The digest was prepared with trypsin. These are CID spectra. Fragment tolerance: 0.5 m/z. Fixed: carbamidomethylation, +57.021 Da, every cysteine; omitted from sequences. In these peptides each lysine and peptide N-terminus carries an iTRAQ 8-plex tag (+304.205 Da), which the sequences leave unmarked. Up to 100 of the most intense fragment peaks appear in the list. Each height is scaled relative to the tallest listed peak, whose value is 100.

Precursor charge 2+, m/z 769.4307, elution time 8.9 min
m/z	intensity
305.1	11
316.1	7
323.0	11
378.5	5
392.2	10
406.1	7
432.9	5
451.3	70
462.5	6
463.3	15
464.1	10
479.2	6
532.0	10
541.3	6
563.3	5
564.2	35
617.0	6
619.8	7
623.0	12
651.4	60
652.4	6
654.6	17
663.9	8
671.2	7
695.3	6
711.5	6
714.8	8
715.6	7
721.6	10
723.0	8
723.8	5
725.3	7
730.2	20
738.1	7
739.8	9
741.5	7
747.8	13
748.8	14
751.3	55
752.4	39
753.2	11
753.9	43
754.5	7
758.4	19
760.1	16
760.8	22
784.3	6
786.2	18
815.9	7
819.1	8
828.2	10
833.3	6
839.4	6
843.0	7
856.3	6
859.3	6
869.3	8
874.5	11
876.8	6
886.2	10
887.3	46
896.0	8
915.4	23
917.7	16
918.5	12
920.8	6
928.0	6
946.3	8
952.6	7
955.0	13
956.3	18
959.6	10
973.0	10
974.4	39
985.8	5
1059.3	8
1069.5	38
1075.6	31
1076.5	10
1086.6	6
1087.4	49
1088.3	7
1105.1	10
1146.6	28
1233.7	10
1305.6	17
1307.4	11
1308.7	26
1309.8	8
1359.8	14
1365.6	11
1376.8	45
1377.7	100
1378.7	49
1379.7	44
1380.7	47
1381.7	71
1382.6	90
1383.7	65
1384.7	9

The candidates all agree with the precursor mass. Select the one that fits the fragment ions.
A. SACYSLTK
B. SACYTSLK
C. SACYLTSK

B, i.e. SACYTSLK. Matched b and y fragment ions: 10 for A, 14 for B and 10 for C.

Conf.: 99%
Peaks accounted for: {"451.3": "y(1)", "564.2": "y(2)", "651.4": "y(3)", "752.4": "y(4)", "915.4": "y(5)", "1075.6": "y(6)", "1146.6": "y(7)", "392.2": "b(1)", "463.3": "b(2)", "786.2": "b(4)", "887.3": "b(5)", "974.4": "b(6)", "1087.4": "b(7)", "869.3": "b(5)-H2O", "956.3": "b(6)-H2O", "859.3": "a(5)", "652.4": "y(3) 13C", "753.2": "y(4) 13C", "1076.5": "y(6) 13C", "1088.3": "b(7) 13C"}